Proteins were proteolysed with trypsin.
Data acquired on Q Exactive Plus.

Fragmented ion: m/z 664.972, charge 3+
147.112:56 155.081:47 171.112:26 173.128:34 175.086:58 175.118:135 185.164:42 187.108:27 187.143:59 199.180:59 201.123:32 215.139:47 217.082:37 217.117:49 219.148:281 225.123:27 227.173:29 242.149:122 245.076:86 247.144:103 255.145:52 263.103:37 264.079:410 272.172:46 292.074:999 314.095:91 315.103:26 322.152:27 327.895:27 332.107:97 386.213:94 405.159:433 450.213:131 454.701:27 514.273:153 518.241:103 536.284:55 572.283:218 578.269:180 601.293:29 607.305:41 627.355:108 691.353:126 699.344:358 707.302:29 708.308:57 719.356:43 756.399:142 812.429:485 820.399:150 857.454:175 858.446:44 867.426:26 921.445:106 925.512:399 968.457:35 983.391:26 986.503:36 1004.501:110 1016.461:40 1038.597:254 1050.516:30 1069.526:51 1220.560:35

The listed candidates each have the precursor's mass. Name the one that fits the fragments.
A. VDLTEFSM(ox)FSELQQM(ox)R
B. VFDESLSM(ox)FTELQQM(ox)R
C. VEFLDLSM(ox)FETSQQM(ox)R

VFDESLSM(ox)FTELQQM(ox)R, labeled B. A count of matched b and y ions gives 6 for A, 8 for B and 4 for C.

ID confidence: 99%
Fragment annotation: y1 at 175.12 | a2 at 219.15 | b2 at 247.14 | internal DES-18 at 314.10 | y2 at 322.15 | internal DES at 332.11 | y3-64 at 386.21 | y3 at 450.21 | y4-64 at 514.27 | y4 at 578.27 | y5-64 at 627.36 | y5 at 691.35 | y6-64 at 756.40 | y6 at 820.40 | y7 at 921.45